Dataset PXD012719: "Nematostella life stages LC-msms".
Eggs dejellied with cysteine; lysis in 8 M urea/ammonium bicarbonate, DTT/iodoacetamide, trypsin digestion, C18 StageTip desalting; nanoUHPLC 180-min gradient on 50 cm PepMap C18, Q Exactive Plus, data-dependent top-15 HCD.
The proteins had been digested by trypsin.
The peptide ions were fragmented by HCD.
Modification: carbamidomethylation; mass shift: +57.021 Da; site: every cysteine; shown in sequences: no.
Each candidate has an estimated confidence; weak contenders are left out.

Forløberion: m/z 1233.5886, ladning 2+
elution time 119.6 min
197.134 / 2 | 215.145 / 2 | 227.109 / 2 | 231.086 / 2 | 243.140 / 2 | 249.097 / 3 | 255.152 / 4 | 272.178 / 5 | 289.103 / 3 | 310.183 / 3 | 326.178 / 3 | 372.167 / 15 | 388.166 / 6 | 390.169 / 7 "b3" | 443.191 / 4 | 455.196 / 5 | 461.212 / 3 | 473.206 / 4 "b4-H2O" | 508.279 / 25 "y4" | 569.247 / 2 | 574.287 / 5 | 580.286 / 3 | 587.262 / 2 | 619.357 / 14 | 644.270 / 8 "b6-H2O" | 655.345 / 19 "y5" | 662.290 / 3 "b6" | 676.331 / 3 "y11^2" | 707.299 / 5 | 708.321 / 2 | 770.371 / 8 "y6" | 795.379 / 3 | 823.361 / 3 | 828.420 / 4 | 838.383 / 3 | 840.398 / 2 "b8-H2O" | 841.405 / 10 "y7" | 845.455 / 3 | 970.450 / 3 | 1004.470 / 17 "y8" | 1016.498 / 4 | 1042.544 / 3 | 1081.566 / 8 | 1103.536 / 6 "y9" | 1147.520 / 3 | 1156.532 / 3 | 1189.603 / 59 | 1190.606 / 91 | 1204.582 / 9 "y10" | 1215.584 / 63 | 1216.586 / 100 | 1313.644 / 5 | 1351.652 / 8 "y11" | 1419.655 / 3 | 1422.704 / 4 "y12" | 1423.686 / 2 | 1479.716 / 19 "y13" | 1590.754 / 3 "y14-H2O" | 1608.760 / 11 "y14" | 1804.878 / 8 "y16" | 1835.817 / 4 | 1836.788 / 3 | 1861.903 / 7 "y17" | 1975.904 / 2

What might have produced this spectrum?
EIM[Oxidation]TNGPVEGAFTVYADFPTYK [0.90]

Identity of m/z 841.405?
The ion at m/z 841.405 is y7, corresponding to the last 7 residues (ADFPTYK), charge 1+.

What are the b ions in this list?
b3 and b6.

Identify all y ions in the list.
y4, y5, y6, y7, y8, y9, y10, y11, y12, y13, y14, y16 and y17.

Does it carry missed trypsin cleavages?
No missed sites.